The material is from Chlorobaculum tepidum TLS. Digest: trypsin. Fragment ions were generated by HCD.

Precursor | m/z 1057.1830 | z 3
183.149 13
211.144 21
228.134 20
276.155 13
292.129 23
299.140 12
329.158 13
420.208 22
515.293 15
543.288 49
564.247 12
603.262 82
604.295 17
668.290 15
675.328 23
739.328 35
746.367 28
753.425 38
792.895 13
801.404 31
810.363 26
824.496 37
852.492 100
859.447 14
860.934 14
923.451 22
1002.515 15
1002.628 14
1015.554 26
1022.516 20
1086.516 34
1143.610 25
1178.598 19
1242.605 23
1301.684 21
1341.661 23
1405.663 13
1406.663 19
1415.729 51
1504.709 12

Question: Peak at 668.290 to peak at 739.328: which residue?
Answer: That is a gap of 71.038, so it matches alanine (A) (residue mass 71.037).

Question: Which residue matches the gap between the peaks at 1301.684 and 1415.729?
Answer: Taking the difference yields 114.045, in agreement with asparagine (N), residue mass 114.043.

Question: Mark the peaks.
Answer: 276.155 is y2, 420.208 is y4, 668.290 is y6, 739.328 is y7, 810.363 is y8, 923.451 is y9, 1086.516 is y10, 1242.605 is y12, 1405.663 is y13, 329.158 is b3, 543.288 is b5, 753.425 is b7, 852.492 is b8, 1015.554 is b9, 1143.610 is b10, 1301.684 is b12, 1415.729 is b13, 801.404 is b14^2, 604.295 is y6-CH4SO, 675.328 is y7-CH4SO, 746.367 is y8-CH4SO, 859.447 is y9-CH4SO, 1022.516 is y10-CH4SO, 1178.598 is y12-CH4SO, 1341.661 is y13-CH4SO, 792.895 is b14-NH3^2, 515.293 is a5, 824.496 is a8, 183.149 is int IP-CO, 211.144 is int IP, 292.129 is int YQ, 1406.663 is y13 iso1

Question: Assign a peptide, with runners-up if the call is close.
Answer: RGDTIPLVYQSANWYYGVYLAATM(ox)GSEK
Certainty: confident

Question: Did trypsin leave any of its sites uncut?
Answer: It contains 1, located after R1.

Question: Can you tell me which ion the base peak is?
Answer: The peak at m/z 852.492 is b8: the first 8 residues (RGDTIPLV), charge 1+.